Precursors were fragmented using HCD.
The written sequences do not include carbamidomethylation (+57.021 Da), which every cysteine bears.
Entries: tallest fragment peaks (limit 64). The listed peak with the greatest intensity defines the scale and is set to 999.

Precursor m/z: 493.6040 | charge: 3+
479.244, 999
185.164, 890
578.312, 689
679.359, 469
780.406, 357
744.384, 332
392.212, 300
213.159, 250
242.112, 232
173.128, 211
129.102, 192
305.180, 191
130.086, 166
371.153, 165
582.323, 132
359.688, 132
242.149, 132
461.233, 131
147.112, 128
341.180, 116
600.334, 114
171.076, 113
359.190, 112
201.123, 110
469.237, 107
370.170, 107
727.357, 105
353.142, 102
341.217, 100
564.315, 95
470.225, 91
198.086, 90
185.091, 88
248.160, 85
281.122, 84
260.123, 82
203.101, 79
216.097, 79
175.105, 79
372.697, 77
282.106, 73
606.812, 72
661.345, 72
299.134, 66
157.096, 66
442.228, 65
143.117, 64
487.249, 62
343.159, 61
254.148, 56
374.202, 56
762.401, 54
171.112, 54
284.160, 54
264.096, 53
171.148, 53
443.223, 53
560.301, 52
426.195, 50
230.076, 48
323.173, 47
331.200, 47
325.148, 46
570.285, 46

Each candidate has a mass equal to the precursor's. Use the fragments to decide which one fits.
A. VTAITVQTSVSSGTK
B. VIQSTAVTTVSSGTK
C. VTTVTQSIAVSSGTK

Selected: B, VIQSTAVTTVSSGTK.

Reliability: firm
Fragment ions: 129.10 -> y1-H2O | 130.09 -> y1-NH3 | 143.12 -> AV-CO internal | 147.11 -> y1 | 171.11 -> AV internal | 173.13 -> VT-CO internal | 175.11 -> TT-CO internal | 185.09 -> TT-H2O internal | 185.16 -> a2 | 198.09 -> QS-H2O internal | 201.12 -> VT internal | 203.10 -> TT internal | 213.16 -> b2 | 216.10 -> QS internal | 242.11 -> STA-H2O internal | 242.15 -> IQ internal | 248.16 -> y2 | 260.12 -> STA internal | 305.18 -> y3 | 341.22 -> b3 | 359.19 -> STAV internal | 374.20 -> y4-H2O | 392.21 -> y4 | 461.23 -> y5-H2O | 479.24 -> y5 | 560.30 -> y6-H2O | 578.31 -> y6 | 582.32 -> b6-H2O | 600.33 -> b6 | 661.35 -> y7-H2O | 679.36 -> y7 | 762.40 -> y8-H2O | 780.41 -> y8